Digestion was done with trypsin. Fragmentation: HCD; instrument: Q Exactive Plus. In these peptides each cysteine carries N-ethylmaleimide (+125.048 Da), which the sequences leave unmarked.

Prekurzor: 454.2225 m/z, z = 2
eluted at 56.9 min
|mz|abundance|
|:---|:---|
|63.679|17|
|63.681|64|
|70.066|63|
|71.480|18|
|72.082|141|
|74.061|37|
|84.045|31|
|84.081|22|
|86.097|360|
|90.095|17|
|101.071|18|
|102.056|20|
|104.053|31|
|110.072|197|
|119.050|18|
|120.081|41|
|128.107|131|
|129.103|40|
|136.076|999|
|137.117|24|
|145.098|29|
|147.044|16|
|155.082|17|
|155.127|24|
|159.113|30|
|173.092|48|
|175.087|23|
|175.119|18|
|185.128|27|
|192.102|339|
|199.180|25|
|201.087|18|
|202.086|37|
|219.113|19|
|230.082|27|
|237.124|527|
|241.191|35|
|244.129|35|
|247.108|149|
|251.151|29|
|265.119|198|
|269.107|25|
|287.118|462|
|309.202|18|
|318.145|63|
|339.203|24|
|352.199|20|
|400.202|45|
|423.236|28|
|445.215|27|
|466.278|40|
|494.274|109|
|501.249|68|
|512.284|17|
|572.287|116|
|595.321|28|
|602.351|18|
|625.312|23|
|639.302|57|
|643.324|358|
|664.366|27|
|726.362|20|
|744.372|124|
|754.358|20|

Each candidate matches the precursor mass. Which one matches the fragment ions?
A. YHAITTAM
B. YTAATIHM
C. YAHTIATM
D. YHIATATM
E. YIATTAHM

B, which is YTAATIHM. The matched b and y ions number 1 for A, 7 for B, 1 for C, 1 for D and 2 for E.

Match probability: 0.99
Marked peaks: 74.06 (imm(T)); 86.10 (imm(L/I)); 104.05 (imm(M)); 110.07 (imm(H)); 136.08 (imm(Y)); 145.10 (internal TA-CO); 155.08 (internal TA-H2O); 173.09 (internal TA); 237.12 (a2+); 244.13 (internal TAA); 247.11 (b2-H2O+); 251.15 (internal IH); 265.12 (b2+); 269.11 (y2-H2O+); 287.12 (y2+); 318.15 (b3-H2O+); 352.20 (internal TIH); 400.20 (y3+); 423.24 (internal ATIH); 445.22 (precursor-H2O++); 501.25 (y4+); 572.29 (y5+); 625.31 (y6-H2O+); 643.32 (y6+); 726.36 (y7-H2O+); 744.37 (y7+)